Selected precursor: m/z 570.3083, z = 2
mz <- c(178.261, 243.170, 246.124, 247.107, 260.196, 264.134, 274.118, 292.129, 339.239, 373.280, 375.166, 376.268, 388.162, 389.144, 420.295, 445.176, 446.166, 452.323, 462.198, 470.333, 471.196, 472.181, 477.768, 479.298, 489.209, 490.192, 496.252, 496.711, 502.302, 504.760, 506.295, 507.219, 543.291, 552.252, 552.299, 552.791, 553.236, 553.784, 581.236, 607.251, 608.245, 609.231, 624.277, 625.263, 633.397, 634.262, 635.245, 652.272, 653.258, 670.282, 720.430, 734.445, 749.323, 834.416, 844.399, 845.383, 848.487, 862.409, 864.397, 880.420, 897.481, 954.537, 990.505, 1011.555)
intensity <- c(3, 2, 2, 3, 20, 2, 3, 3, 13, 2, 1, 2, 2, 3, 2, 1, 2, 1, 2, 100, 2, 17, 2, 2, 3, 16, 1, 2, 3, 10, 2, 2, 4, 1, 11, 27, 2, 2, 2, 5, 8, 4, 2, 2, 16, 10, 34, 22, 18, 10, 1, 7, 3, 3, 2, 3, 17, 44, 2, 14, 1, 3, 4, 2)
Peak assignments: 260.196 y2 +KL; 373.280 y3 +I; 470.333 y4 +P; 633.397 y5 +Y; 734.445 y6 +T; 848.487 y7 +N; 1011.555 y8 +Y; 292.129 b2 +QY; 507.219 b4 +NT; 670.282 b5 +Y; 880.420 b7 +PI; 504.760 b8^2+ +K; 243.170 y2-NH3; 452.323 y4-H2O; 274.118 b2-H2O; 388.162 b3-H2O; 389.144 b3-NH3; 489.209 b4-H2O; 490.192 b4-NH3; 652.272 b5-H2O; 653.258 b5-NH3; 749.323 b6-H2O; 862.409 b7-H2O; 990.505 b8-H2O; 496.252 b8-NH3^2+; 264.134 a2; 339.239 PIK internal; 502.302 YPIK internal
Call: QYNTYPIKL
Reliability: confident, 99%
Share of listed intensity explained: 66%
Protein match: Protein transport protein Sec61 subunit alpha isoform 1 (SEC61A1, P61619)
Residues: 275-283
Organism: Homo sapiens
Precursor neutral mass: 1138.602 Da
Order not shown by the fragments: none

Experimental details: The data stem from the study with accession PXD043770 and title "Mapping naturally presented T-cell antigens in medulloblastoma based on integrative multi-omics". The sample material stems from Homo sapiens. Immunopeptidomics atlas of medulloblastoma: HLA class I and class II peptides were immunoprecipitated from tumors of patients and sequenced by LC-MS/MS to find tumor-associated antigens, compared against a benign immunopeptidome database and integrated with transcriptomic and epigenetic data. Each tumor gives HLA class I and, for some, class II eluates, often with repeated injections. Recorded for this sample: material: brain tumor tissue; clinical group: medulloblastoma; extract: HLA class I immunoprecipitation (W6/32). There was no protease digestion in this experiment. The peptide ions were fragmented by CID; the mass spectrometer was Orbitrap Fusion Lumos.